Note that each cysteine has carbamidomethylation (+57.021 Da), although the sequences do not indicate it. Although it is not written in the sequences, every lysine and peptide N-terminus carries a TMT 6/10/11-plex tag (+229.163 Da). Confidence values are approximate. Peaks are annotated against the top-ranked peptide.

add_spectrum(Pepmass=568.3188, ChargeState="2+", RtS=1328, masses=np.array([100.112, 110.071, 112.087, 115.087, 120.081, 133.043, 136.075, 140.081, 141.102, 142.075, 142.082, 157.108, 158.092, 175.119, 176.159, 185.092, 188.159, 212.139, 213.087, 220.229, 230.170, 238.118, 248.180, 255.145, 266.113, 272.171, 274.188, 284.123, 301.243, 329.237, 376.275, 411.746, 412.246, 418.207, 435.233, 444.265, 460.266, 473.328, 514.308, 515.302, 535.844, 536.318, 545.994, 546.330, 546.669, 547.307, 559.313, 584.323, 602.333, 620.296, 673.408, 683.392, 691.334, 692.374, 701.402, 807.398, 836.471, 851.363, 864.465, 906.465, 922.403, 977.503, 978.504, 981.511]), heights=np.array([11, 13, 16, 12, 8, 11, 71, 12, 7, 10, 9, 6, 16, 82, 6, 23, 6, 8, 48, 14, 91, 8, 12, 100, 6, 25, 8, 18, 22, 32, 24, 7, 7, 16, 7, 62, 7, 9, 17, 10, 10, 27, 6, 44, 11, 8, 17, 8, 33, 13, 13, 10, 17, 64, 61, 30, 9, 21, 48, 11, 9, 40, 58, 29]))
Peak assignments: 112.087 = immonium R-NH3, 136.075 = immonium Y, 157.108 = y1-H2O, 158.092 = y1-NH3, 175.119 = y1, 230.170 = intact tag, 255.145 = y2-NH3, 272.171 = y2, 301.243 = a1, 329.237 = b1, 418.207 = y3-NH3, 435.233 = y3, 444.265 = b2, 515.302 = b3, 559.313 = precursor-H2O++, 584.323 = b4-H2O, 602.333 = b4, 673.408 = a5, 683.392 = b5-H2O, 692.374 = y6, 701.402 = b5, 807.398 = y7, 836.471 = a6, 864.465 = b6
Rank 1: VDASVYPR - 99%
Intensity explained: 58%
Observed mass: 1134.623 Da
Residues whose order the peaks leave open: none

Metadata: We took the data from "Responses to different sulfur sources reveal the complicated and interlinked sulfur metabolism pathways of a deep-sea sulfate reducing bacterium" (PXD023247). The biological material was derived from Oceanidesulfovibrio marinus. Sample conditions: run type: fraction series; strain: CS1; material: cells. Cleaved with trypsin. Instrument used: Q Exactive Plus. Fragmentation used: HCD.